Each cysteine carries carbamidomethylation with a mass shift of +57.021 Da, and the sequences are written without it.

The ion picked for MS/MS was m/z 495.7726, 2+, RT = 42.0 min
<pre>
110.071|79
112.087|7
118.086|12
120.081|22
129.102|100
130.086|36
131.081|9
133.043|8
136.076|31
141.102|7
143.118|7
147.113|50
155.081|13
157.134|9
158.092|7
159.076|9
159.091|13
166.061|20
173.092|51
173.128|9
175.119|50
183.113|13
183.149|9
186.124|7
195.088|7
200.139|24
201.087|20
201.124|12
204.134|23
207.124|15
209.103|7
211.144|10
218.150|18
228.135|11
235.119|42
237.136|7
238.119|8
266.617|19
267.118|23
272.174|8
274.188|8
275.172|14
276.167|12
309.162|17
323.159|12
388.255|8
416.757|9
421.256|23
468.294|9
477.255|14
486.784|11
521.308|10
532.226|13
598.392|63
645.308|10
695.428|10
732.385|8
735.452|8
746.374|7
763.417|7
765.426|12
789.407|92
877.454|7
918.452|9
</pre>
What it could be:
* LNNQGFVAK (very high)
Mods: none | Molecular formula: C44H71N13O13 | Mass error: +1.2 ppm | Explained intensity: 24% | Bonds covered: 5 of 8
Matched peaks: 120.081 = immonium F | 129.102 = y1-H2O | 130.086 = y1-NH3 | 147.113 = y1 | 200.139 = a2 | 201.124 = y2-NH3 | 218.150 = y2 | 228.135 = b2 | 521.308 = y5 | 763.417 = y7 | 877.454 = y8

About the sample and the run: Proteolysis: trypsin. Instrument: Orbitrap Exploris 480 (fragmentation by HCD).